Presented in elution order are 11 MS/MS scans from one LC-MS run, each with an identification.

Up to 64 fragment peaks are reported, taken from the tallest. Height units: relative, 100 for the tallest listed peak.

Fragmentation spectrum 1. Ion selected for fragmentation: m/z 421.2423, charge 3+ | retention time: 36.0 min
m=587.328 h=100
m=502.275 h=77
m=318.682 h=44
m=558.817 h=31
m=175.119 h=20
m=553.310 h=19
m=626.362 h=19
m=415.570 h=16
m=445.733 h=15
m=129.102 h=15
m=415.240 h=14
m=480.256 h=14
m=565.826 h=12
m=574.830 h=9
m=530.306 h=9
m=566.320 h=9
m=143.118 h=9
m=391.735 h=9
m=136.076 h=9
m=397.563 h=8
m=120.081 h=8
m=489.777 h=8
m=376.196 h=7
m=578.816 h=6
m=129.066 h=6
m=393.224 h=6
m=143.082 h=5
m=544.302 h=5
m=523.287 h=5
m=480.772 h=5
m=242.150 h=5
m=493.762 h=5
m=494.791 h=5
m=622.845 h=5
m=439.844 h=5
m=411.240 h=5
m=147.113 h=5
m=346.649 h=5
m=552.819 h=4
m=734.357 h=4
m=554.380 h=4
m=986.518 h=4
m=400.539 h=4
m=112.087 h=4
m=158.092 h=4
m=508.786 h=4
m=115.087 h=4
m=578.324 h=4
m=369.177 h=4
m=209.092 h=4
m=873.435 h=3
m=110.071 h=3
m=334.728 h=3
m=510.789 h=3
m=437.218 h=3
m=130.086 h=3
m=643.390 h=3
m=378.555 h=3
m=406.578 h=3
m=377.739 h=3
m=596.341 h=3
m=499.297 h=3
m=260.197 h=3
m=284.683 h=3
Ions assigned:
112.087	imm. R-NH3
120.081	imm. F
129.066	b2+
158.092	y1-NH3+
175.119	y1+
242.150	b3+
318.682	y5++
376.196	y6++
378.555	y9+++
391.735	b7++
393.224	y3+
397.563	y10+++
415.240	prec-H2O+++
415.570	prec-NH3+++
445.733	y7-NH3++
480.256	y4+
502.275	y8-NH3++
508.786	b9++
510.789	y8++
544.302	b10++
558.817	y9-NH3++
587.328	y10-NH3++
626.362	b6+
734.357	y6-NH3+
Proposed sequence: AGILRDRSFAR
Reliability: confident
Formula: C54H92N20O15
Error: -0.0 ppm
Neutral mass: 1260.705 Da

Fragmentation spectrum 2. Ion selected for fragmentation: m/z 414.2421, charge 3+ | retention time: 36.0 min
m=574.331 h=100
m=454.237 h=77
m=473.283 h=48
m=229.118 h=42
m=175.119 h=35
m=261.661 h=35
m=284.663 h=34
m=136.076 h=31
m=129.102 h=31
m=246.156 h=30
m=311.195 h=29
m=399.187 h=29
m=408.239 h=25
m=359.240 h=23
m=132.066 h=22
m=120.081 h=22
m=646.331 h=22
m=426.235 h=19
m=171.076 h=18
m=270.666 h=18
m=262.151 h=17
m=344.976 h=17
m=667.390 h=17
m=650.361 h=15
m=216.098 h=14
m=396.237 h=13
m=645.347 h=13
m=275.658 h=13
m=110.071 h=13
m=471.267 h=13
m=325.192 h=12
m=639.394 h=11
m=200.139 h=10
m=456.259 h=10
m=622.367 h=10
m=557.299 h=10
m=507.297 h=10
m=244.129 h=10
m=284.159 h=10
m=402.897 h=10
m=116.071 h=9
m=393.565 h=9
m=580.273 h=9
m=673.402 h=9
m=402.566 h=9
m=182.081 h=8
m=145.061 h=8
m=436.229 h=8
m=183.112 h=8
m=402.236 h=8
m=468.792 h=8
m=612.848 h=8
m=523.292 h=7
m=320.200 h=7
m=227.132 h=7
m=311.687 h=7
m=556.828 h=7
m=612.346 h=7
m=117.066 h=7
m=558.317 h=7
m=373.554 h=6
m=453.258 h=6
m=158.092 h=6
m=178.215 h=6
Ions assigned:
158.092	y1-NH3+
175.119	y1+
200.139	a2+
216.098	int TN
227.132	b4-H2O++
246.156	y2+
275.658	b5-H2O++
284.159	int SPV
284.663	b5++
325.192	b6-H2O++
359.240	y3+
408.239	prec-H2O+++
453.258	b4-H2O+
454.237	b4-NH3+
456.259	y4-NH3+
471.267	b4+
473.283	y4+
507.297	y9++
556.828	y10++
557.299	y5-NH3+
574.331	y5+
639.394	a6+
650.361	b6-NH3+
667.390	b6+
673.402	y6+
Proposed sequence: QVRSPVTNIAR
Reliability: confident
Formula: C52H93N19O16
Error: -0.2 ppm
Neutral mass: 1239.704 Da

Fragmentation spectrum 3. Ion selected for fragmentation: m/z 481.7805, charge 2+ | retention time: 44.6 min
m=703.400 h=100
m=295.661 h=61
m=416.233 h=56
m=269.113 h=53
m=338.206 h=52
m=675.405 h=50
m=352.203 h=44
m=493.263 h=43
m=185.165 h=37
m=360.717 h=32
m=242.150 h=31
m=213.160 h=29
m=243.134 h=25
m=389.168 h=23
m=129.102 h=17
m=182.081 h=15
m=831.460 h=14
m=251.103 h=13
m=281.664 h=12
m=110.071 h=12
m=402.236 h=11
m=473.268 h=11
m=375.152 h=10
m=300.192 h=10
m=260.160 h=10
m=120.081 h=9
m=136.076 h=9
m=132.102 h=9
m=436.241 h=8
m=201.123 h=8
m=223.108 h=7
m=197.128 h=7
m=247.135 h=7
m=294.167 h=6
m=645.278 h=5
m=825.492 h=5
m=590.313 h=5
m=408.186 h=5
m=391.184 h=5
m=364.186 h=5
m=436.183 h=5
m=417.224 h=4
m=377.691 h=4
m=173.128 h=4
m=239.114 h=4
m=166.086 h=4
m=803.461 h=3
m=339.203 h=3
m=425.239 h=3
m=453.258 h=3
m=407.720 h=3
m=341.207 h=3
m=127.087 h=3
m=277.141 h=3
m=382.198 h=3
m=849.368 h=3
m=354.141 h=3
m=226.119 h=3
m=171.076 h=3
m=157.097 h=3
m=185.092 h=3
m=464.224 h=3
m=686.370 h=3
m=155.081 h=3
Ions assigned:
110.071	imm. H
127.087	int GP-CO
132.102	y1+
155.081	int GP
226.119	int AGP
242.150	y2-H2O+
243.134	y2-NH3+
247.135	b5++
260.160	y2+
277.141	b2-NH3+
294.167	b2+
295.661	b6++
339.203	int PLQ
352.203	b7++
407.720	b8-NH3++
416.233	b8++
436.241	b4+
473.268	prec-NH3++
493.263	b5+
590.313	b6+
675.405	a7+
686.370	b7-NH3+
703.400	b7+
803.461	a8+
825.492	y8+
831.460	b8+
Proposed sequence: HRAAGPLQL
Reliability: confident
Formula: C42H71N15O11
Error: +0.7 ppm
Neutral mass: 961.546 Da

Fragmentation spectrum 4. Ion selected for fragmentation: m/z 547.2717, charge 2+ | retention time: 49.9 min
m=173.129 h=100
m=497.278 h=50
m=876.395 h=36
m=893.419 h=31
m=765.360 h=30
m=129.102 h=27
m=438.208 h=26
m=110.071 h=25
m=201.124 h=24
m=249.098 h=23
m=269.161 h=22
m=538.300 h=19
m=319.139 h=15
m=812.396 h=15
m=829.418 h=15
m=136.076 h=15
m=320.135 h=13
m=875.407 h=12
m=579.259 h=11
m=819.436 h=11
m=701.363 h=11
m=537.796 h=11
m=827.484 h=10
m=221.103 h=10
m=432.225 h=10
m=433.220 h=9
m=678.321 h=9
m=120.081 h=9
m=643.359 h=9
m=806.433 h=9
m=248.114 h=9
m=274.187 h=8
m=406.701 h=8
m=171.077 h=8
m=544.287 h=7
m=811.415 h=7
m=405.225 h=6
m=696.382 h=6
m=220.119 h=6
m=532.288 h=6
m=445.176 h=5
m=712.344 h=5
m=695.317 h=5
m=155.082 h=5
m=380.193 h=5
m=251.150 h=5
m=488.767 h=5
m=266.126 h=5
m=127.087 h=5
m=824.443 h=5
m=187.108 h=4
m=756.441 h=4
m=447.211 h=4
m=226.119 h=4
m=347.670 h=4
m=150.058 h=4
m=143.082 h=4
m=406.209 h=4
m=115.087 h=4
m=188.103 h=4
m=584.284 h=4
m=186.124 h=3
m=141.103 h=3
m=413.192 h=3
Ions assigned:
110.071	imm. H
136.076	imm. Y
173.129	a2+
187.108	int SV
201.124	b2+
251.150	int LH
319.139	y2+
432.225	y3+
438.208	y7-H2O++
447.211	y7++
579.259	y4+
678.321	y5+
701.363	y6-CH4SO+
765.360	y6+
829.418	y7-CH4SO+
875.407	y7-H2O+
876.395	y7-NH3+
893.419	y7+
Proposed sequence: TVQSVM[Oxidation]LHY
Reliability: confident
Formula: C48H76N12O15S
Error: +1.3 ppm
Neutral mass: 1092.529 Da

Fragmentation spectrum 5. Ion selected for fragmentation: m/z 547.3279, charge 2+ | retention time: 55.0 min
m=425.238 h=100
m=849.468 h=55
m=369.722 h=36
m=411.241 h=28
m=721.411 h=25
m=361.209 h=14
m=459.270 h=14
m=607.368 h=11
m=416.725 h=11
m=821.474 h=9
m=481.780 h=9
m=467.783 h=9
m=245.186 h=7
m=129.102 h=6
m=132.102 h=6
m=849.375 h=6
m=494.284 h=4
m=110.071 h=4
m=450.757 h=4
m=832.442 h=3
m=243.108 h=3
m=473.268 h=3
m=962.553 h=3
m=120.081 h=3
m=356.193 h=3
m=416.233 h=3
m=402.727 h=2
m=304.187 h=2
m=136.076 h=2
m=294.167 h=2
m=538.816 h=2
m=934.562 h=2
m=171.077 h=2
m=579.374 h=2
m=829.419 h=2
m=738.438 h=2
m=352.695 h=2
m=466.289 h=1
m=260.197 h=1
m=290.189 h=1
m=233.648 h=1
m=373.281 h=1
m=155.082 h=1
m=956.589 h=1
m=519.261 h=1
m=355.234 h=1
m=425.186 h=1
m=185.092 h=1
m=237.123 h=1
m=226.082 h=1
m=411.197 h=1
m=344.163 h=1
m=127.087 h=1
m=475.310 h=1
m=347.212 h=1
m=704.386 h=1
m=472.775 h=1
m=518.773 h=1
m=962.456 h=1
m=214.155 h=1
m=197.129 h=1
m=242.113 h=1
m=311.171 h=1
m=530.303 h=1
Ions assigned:
110.071	imm. H
132.102	y1+
243.108	int NQ
245.186	y2+
294.167	b2+
304.187	b5++
352.695	b6-NH3++
355.234	y3-H2O+
356.193	int LNQ
361.209	b6++
416.233	b7-H2O++
416.725	b7-NH3++
425.238	b7++
466.289	a4+
472.775	b8-H2O++
473.268	b8-NH3++
481.780	b8++
494.284	b4+
538.816	prec-NH3++
579.374	a5+
607.368	b5+
704.386	b6-NH3+
721.411	b6+
821.474	a7+
832.442	b7-NH3+
849.468	b7+
934.562	a8+
956.589	y8+
962.553	b8+
Proposed sequence: HRTVLNQIL
Reliability: confident
Formula: C48H84N16O13
Error: +0.8 ppm
Neutral mass: 1092.641 Da

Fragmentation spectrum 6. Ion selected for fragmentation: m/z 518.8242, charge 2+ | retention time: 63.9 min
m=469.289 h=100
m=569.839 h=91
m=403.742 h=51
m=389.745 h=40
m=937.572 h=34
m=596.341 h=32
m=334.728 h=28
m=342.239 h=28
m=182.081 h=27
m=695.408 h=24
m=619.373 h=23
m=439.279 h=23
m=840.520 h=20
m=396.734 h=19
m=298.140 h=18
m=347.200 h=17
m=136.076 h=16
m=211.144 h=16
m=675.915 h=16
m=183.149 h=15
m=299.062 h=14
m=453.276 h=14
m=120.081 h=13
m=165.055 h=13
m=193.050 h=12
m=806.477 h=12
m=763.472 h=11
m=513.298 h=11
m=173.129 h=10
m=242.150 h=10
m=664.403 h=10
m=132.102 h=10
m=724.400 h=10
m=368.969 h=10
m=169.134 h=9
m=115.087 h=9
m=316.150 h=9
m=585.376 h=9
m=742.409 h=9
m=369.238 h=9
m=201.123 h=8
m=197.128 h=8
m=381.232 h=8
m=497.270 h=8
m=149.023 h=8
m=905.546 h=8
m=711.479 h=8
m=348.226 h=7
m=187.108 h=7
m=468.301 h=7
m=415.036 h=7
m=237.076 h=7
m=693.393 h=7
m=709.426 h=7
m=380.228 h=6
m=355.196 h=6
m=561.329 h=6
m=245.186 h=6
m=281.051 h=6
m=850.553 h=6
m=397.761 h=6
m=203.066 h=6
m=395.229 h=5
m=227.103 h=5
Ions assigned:
132.102	y1+
169.134	a2+
197.128	b2+
245.186	y2+
342.239	y3+
355.196	int PEK
396.734	b7++
453.276	b8++
469.289	y8++
596.341	int PEKLQ
693.393	int PEKLQP
695.408	b6+
711.479	y6+
840.520	y7+
905.546	b8+
937.572	y8+
Proposed sequence: VPEKLQPLL
Reliability: confident
Formula: C49H85N11O13
Error: +1.0 ppm
Neutral mass: 1035.634 Da

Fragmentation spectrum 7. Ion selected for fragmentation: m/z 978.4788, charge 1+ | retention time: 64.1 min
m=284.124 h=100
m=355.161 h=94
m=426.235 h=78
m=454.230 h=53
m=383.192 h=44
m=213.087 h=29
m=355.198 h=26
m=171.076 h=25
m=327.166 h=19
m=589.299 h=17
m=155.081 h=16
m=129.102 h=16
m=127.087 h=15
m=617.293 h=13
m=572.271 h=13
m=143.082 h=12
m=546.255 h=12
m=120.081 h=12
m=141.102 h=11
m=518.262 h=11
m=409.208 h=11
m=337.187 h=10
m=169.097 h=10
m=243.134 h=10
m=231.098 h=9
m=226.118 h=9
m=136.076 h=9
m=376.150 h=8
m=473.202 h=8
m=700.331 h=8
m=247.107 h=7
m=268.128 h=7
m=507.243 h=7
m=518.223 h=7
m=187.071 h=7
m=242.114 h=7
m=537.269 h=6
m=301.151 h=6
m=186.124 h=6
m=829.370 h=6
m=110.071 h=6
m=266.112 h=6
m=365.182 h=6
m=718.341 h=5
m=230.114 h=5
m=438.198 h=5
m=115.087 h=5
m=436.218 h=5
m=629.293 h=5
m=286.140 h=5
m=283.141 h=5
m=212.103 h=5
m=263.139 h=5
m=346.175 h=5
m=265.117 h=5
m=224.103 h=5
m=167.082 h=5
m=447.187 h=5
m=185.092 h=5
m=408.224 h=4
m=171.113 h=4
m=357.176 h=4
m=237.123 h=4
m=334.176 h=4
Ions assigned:
136.076	imm. Y
141.102	a2+
169.097	b2+
243.134	y2-H2O+
284.124	b3+
286.140	int DAV
327.166	a4+
334.176	int AVY
355.161	b4+
383.192	int PDAV
426.235	a5+
436.218	b5-H2O+
454.230	b5+
507.243	y4-H2O+
546.255	int PDAVY
589.299	a6+
617.293	b6+
700.331	b7-H2O+
718.341	b7+
829.370	b8-H2O+
Proposed sequence: APDAVYTEL
Reliability: confident
Formula: C44H67N9O16
Error: +1.0 ppm
Neutral mass: 977.472 Da

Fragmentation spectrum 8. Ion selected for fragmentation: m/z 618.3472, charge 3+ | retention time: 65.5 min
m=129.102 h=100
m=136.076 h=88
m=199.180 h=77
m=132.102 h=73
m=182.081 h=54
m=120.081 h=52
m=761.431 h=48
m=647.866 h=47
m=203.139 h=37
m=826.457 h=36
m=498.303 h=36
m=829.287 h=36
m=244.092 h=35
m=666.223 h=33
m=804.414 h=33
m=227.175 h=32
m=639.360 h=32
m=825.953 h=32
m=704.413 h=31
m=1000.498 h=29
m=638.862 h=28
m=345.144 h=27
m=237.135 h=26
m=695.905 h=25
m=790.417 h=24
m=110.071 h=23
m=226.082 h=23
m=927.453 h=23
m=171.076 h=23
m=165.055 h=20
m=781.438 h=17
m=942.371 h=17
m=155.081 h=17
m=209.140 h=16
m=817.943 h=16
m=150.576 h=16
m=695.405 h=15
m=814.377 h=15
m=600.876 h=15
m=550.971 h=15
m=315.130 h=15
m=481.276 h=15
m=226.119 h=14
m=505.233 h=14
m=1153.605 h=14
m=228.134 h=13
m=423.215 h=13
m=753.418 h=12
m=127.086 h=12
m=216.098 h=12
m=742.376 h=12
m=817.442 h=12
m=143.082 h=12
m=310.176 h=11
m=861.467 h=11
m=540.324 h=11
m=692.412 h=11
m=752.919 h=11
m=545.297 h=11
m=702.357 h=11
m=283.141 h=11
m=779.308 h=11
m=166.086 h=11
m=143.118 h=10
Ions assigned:
132.102	y1+
203.139	y2+
315.130	int NEA
481.276	b5-NH3+
498.303	b5+
540.324	b10++
638.862	b12-H2O++
639.360	b12-NH3++
647.866	b12++
695.405	b13-H2O++
695.905	b13-NH3++
704.413	b13++
752.919	b14-NH3++
753.418	b14-NH3++ isotope
761.431	b14++
781.438	b7+
817.442	b15-NH3++
817.943	b15-NH3++ isotope
825.953	b15++
826.457	b15++ isotope
861.467	b16++
Proposed sequence: KVAQAPWKAVNTLNEAL
Reliability: confident
Formula: C84H137N23O24
Error: -0.5 ppm
Neutral mass: 1852.020 Da

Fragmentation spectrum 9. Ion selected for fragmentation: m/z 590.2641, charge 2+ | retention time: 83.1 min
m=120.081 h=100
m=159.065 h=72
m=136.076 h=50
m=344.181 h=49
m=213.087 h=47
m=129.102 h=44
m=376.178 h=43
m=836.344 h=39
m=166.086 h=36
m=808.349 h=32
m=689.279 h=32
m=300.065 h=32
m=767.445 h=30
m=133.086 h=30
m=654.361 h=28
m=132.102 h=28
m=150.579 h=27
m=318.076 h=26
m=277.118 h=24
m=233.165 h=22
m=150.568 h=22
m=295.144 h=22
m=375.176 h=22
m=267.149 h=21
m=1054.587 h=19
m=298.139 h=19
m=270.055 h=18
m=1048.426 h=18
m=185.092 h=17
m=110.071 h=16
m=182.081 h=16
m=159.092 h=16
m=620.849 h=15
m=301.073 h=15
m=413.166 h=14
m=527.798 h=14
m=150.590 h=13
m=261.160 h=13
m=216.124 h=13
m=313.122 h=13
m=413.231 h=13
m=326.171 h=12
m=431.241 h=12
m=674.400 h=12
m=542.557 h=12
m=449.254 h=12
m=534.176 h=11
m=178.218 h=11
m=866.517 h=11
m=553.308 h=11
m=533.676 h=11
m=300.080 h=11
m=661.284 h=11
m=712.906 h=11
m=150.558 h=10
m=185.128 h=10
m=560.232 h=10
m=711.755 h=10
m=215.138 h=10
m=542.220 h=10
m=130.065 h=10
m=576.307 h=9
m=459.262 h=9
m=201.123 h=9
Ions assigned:
120.081	imm. F
132.102	y1+
298.139	int PAE
326.171	y3-H2O+
344.181	y3+
413.166	int PAED
542.220	b5-H2O+
560.232	b5+
661.284	a6+
689.279	b6+
808.349	a7+
836.344	b7+
1048.426	b9+
Proposed sequence: FPAEDEFPDL
Reliability: fairly confident
Formula: C55H74N10O19
Error: +0.4 ppm
Neutral mass: 1178.514 Da

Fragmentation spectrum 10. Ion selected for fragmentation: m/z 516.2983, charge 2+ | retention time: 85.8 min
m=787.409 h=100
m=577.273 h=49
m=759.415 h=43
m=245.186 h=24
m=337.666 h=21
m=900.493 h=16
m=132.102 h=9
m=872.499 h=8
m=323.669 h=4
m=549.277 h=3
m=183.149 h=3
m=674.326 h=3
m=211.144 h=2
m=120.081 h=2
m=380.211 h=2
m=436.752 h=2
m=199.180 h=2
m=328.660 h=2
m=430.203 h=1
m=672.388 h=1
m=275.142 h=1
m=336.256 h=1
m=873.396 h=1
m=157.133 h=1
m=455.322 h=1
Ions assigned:
120.081	imm. F
132.102	y1+
183.149	int PI-CO
211.144	int PI
245.186	y2+
328.660	b6-H2O++
337.666	b6++
430.203	b4+
455.322	y4+
549.277	a5+
577.273	b5+
674.326	b6+
759.415	a7+
787.409	b7+
872.499	a8+
900.493	b8+
Proposed sequence: DRASFPILL
Reliability: confident
Formula: C48H78N12O13
Error: +0.9 ppm
Neutral mass: 1030.582 Da

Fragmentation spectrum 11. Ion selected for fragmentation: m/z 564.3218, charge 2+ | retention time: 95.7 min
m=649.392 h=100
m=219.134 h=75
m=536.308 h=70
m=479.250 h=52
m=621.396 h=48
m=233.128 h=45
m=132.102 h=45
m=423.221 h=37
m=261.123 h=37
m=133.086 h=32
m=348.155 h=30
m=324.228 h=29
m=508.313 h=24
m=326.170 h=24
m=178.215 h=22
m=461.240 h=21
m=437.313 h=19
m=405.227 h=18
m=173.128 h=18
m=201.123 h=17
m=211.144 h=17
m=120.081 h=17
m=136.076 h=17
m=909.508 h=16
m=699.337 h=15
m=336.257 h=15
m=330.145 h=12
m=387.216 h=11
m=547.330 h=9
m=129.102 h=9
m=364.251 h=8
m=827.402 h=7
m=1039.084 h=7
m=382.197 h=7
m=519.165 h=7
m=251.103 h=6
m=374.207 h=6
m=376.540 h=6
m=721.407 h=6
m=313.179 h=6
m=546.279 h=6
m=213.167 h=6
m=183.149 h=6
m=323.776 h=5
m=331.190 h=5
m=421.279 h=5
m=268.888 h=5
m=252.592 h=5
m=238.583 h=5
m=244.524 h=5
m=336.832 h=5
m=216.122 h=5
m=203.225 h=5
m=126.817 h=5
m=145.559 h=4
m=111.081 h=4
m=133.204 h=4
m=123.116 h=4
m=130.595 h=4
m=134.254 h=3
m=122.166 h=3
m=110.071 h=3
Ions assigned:
132.102	y1+
136.076	imm. Y
183.149	a2+
201.123	y2-H2O+
211.144	b2+
219.134	y2+
233.128	int PY-CO
251.103	int YS
261.123	int PY
324.228	int PLI
326.170	b3+
330.145	int PYS-H2O
348.155	int PYS
374.207	int IPY
382.197	y3+
421.279	int PLIP
423.221	b4+
461.240	y4-H2O+
479.250	y4+
508.313	a5+
536.308	b5+
621.396	a6+
649.392	b6+
909.508	b8+
Proposed sequence: LPDPLIPYSL
Reliability: confident
Formula: C55H86N10O15
Error: +1.4 ppm
Neutral mass: 1126.629 Da

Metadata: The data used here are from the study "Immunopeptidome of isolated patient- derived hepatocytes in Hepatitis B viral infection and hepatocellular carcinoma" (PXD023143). Biological source: Homo sapiens. Recorded for this sample: extract: HLA-I bound peptides (immunoprecipitation). The workflow contained no protease digestion step. Recorded with HCD fragmentation (instrument: Orbitrap Fusion Lumos).